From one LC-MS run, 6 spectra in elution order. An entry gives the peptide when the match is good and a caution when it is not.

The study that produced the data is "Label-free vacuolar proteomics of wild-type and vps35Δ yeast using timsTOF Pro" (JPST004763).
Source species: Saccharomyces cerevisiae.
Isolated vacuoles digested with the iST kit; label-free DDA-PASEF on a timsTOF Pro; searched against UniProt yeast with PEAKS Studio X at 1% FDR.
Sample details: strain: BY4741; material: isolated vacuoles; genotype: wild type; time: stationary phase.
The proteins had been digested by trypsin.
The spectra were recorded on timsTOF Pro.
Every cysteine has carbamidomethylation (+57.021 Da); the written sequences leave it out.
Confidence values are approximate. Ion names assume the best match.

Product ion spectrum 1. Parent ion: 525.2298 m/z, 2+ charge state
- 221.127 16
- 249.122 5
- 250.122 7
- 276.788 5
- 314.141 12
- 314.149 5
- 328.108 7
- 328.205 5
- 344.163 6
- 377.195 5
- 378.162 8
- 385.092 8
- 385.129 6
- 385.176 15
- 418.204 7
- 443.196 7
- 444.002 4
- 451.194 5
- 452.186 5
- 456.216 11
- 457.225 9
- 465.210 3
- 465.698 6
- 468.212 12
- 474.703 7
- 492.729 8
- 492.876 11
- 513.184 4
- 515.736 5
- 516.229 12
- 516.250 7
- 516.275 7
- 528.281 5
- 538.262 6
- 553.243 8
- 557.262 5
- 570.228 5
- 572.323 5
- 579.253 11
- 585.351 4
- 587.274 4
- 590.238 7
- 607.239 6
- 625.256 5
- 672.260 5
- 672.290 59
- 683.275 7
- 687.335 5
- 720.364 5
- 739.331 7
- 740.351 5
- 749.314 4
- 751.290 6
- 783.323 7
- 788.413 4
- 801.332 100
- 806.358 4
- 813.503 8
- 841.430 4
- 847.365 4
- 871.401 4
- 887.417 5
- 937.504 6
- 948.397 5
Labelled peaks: -
Top hit: none found

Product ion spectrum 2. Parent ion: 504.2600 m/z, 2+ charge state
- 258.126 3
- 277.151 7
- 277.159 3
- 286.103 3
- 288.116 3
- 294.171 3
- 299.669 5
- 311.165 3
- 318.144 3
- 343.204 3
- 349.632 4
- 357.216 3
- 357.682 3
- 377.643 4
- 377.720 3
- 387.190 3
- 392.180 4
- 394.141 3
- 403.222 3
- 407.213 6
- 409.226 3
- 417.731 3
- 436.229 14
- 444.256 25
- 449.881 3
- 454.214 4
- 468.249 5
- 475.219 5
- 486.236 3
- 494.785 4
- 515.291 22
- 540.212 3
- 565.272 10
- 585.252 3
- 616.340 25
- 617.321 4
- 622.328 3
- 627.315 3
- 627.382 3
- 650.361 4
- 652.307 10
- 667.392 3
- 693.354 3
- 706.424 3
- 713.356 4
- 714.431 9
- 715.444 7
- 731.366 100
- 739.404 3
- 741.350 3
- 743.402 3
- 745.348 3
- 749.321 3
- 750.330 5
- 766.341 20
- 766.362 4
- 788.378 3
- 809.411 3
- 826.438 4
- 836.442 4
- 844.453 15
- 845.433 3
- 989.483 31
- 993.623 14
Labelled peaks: -
Top hit: none found

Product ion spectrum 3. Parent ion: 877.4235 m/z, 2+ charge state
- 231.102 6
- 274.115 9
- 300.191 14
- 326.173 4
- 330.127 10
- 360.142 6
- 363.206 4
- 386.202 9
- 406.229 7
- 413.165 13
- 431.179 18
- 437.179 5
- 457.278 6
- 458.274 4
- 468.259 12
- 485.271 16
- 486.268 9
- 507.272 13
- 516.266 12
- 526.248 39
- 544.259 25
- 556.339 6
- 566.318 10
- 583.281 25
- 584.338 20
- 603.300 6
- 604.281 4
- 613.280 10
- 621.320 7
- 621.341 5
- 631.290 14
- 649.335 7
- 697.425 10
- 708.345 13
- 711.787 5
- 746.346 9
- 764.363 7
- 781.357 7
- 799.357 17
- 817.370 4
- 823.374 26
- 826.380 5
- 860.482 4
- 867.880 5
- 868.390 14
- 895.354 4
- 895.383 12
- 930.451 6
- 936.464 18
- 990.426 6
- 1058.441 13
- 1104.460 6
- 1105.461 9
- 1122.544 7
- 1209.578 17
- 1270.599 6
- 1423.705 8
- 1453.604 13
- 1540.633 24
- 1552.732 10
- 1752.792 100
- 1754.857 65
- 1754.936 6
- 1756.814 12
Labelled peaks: -
Top hit: no reliable match
Seems to contain ions of: AEETISWLDSNTTASK/2 at m/z 876.92, with 330.127 [b3+]; 406.229 [y4+]; 431.179 [b4+]; 544.259 [b5+]; 621.320 [y6+]; 631.290 [b6+]; 817.370 [b7+]; 823.374 [y8+]; 930.451 [b8+]; 936.464 [y9+]; 1122.544 [y10+]; 1209.578 [y11+]; 1423.705 [y13+]

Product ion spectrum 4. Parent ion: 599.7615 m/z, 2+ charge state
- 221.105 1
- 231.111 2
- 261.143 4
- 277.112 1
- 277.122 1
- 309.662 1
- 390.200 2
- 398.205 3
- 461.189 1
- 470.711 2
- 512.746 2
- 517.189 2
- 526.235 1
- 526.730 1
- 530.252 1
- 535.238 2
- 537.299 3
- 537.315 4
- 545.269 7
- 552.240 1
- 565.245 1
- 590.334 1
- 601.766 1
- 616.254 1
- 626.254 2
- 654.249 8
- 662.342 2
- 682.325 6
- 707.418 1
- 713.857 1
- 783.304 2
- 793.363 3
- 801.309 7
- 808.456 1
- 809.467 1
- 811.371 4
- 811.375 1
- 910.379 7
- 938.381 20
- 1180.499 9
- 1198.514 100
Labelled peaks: -
Top hit: no reliable match

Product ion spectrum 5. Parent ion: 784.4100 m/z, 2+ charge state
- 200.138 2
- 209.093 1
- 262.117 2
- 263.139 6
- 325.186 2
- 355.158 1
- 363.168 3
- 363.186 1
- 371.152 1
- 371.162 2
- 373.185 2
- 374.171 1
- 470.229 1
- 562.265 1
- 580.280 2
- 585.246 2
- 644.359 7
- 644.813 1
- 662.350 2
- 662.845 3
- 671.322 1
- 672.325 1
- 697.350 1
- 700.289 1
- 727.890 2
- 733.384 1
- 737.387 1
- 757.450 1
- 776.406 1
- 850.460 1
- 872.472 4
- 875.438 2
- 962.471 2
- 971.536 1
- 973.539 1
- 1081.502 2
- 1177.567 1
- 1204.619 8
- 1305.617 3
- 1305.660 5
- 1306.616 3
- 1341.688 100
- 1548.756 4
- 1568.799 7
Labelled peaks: -
Top hit: not identified

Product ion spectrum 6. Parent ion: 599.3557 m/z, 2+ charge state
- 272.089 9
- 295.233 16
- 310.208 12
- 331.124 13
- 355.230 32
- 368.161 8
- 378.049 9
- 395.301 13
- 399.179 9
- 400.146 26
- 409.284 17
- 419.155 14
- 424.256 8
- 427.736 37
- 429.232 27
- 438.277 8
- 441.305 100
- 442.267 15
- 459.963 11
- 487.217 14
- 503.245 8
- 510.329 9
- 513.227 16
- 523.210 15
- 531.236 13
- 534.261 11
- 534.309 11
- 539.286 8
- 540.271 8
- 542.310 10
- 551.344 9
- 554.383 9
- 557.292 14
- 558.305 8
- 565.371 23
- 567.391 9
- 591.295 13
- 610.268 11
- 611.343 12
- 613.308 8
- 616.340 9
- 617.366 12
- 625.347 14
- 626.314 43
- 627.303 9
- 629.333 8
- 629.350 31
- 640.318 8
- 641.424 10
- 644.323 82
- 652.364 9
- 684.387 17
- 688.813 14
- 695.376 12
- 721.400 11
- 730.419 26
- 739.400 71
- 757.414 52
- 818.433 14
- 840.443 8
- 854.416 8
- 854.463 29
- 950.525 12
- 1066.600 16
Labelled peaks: -
Top hit: not identified